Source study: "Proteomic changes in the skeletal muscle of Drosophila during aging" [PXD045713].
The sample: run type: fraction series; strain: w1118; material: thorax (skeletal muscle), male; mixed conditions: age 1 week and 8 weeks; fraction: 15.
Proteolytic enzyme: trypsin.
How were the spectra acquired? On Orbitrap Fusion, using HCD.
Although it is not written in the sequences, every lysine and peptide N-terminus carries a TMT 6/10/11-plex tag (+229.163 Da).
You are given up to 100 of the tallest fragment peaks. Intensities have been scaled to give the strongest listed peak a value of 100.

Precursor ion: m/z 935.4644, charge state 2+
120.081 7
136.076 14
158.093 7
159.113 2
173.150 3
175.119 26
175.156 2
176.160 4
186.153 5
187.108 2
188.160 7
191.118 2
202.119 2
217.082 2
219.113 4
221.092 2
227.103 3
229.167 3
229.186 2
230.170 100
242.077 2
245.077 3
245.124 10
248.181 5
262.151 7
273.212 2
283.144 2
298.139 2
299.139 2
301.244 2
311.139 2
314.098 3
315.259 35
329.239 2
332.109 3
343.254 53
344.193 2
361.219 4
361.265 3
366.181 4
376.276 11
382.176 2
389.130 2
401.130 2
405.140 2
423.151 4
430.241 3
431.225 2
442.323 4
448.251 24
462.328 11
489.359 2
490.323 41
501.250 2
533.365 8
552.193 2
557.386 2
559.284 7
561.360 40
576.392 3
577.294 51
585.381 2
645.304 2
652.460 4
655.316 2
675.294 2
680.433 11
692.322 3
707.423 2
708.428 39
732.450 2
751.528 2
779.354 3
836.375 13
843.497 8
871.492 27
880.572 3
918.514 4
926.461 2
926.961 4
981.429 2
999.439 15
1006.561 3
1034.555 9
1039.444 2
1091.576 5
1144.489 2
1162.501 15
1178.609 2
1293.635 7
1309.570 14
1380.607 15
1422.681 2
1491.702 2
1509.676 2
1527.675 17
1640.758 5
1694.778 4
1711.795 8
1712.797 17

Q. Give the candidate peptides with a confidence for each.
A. LFAFYYGSDESVSR
Match confidence: secure
Lower-ranked matches: none close

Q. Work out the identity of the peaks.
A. 230.170 -> cleaved tag | 343.254 -> b1+ | 577.294 -> y5+ | 490.323 -> b2+ | 561.360 -> b3+ | 708.428 -> b4+ | 315.259 -> a1+ | 871.492 -> b5+ | 175.119 -> y1+ | 448.251 -> y4+ | 1527.675 -> y13+ | 1162.501 -> y10+ | 999.439 -> y9+ | 1380.607 -> y12+ | 136.076 -> immonium Y | 1309.570 -> y11+ | 836.375 -> y8+ | 680.433 -> a4+ | 462.328 -> a2+ | 245.124 -> y2-NH3+ | 1034.555 -> b6+ | 843.497 -> a5+ | 533.365 -> a3+ | 559.284 -> y5-H2O+ | 1293.635 -> b9+ | 158.093 -> y1-NH3+ | 120.081 -> immonium F | 262.151 -> y2+ | 1091.576 -> b7+ | 423.151 -> internal YGSD | 366.181 -> internal FAF | 219.113 -> internal FA | 926.961 -> p-H2O++ 13C | 361.219 -> y3+ | 779.354 -> y7+ | 245.077 -> internal DE | 1006.561 -> a6+ | 692.322 -> y6+ | 332.109 -> internal SDE | 314.098 -> internal SDE-H2O | 430.241 -> y4-H2O+ | 283.144 -> internal FY-CO | 382.176 -> internal AFY | 675.294 -> y6-NH3+ | 311.139 -> internal FY | 1178.609 -> b8+ | 1422.681 -> b10+ | 1509.676 -> y13-H2O+ | 344.193 -> y3-NH3+ | 926.461 -> p-H2O++ | 187.108 -> internal SV | 1491.702 -> b11-H2O+ | 217.082 -> internal ES | 221.092 -> internal YG | 191.118 -> internal FA-CO | 1144.489 -> y10-H2O+ | 431.225 -> y4-NH3+ | 159.113 -> internal SV-CO | 389.130 -> internal GSDE | 981.429 -> y9-H2O+

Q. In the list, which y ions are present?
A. y1, y2, y3, y4, y5, y6, y7, y8, y9, y10, y11, y12 and y13.